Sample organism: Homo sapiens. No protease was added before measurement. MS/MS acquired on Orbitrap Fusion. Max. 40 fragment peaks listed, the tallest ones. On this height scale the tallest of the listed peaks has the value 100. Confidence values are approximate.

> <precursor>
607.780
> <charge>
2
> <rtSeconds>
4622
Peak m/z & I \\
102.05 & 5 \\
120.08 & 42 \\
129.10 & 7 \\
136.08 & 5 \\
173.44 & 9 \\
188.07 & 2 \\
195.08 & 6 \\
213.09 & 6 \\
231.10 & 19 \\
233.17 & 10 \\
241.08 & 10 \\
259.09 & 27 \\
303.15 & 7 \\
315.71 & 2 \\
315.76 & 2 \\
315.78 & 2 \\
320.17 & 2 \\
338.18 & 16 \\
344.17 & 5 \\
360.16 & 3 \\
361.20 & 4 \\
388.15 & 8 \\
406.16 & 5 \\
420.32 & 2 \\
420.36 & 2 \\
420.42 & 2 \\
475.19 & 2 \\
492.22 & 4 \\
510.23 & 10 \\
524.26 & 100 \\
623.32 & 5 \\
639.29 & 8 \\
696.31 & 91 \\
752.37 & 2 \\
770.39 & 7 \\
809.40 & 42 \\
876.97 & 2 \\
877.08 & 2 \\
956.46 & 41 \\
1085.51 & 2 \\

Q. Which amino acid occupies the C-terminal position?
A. Tryptophan, i.e. W.

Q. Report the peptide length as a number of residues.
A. 9 residues long.

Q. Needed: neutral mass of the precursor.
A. 1213.545 Da, calculated as (m/z − 1.00728) × 2.

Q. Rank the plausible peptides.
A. EEFLGDYRW
ID confidence: secure

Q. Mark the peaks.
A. y2 at 361.20, y3 at 524.26, y4 at 639.29, y5 at 696.31, y6 at 809.40, y7 at 956.46, y8 at 1085.51, b2 at 259.09, b3 at 406.16, y2-NH3 at 344.17, b2-H2O at 241.08, b3-H2O at 388.15, a1 at 102.05, a2 at 231.10, internal YR at 320.17, internal GDYR at 492.22, imm. F at 120.08, imm. Y at 136.08

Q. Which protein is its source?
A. Reticulocalbin-2 (RCN2, Q14257), residues 209 to 217.